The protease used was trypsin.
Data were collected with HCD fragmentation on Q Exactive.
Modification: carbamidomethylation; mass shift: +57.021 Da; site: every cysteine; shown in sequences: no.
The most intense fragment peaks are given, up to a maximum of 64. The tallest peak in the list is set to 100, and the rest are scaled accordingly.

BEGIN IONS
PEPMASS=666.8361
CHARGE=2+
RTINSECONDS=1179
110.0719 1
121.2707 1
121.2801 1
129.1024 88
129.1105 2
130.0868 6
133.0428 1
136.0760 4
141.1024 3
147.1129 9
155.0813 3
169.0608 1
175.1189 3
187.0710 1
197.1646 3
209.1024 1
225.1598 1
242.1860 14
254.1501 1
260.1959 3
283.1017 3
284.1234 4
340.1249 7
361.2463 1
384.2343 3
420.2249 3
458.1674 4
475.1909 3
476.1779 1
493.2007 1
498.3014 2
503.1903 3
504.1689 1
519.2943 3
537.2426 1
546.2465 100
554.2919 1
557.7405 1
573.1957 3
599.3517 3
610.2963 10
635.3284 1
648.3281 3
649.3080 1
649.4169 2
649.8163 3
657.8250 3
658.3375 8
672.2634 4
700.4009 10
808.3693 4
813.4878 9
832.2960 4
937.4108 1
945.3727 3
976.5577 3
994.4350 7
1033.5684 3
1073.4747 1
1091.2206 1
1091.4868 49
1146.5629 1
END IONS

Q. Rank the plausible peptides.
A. LKPGECEVCIK
Confidence: 0.99

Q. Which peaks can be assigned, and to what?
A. 147.1129 y1 | 260.1959 y2 | 420.2249 y3 | 519.2943 y4 | 808.3693 y6 | 937.4108 y7 | 994.4350 y8 | 1091.4868 y9 | 546.2465 y9^2 | 610.2963 y10^2 | 242.1860 b2 | 1073.4747 b9 | 537.2426 b9^2 | 129.1024 y1-18 | 130.0868 y1-17 | 225.1598 b2-17 | 254.1501 b5-18^2 | 657.8250 parent-18^2 | 155.0813 internal PG | 169.0608 internal GE-18 | 187.0710 internal GE | 284.1234 internal PGE | 573.1957 internal PGECE | 672.2634 internal PGECEV | 133.0428 immonium C(cam)

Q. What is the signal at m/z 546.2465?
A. Identity of m/z 546.2465: y9^2 - the last 9 residues (PGECEVCIK), charge 2+.

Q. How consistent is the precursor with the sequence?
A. Calculated m/z 666.8361 implies an error of -0.1 ppm.

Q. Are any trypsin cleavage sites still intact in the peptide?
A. No site was missed.